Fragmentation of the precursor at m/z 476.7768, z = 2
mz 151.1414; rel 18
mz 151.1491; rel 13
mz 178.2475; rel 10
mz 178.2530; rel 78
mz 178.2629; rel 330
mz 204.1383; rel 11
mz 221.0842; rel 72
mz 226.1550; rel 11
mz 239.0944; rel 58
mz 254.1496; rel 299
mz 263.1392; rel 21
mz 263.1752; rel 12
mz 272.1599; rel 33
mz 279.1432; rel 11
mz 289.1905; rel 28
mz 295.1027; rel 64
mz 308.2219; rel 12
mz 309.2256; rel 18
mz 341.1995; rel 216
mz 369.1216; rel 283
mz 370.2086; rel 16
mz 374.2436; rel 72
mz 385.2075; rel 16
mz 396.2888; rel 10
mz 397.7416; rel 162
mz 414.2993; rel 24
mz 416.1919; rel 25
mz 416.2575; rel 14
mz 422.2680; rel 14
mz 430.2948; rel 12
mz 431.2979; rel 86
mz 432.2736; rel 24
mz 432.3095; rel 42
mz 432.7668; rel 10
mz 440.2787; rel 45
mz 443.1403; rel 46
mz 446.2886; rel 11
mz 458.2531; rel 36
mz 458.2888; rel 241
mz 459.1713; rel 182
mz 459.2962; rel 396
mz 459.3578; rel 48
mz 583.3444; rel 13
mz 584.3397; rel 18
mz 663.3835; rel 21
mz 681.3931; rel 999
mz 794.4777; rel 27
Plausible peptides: {"ASIPTILTH": "98%"}
Chemical formula: C43H73N11O13 | Error: +0.1 ppm | Bond coverage: 4 of 8 | Protein match: Mediator of RNA polymerase II transcription subunit 14 (MED14, O60244) | Protein positions: 1171-1179
Assignments: 254.15 b3-H2O | 272.16 b3 | 341.20 y6²⁺ | 370.21 y3 | 397.74 y7²⁺ | 583.34 b6 | 584.34 y5 | 663.38 y6-H2O | 681.39 y6 | 794.48 y7

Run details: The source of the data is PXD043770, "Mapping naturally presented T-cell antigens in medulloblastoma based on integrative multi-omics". Sample source (organism): Homo sapiens. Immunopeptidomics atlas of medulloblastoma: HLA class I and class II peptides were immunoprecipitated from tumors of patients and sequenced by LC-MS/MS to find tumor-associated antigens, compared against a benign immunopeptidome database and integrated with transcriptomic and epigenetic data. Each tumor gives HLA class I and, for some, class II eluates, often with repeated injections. Sample conditions: material: brain tumor tissue; clinical group: medulloblastoma; extract: HLA class I immunoprecipitation (W6/32). Proteolytic digestion was not part of the sample preparation. Instrument: Orbitrap Fusion Lumos, CID.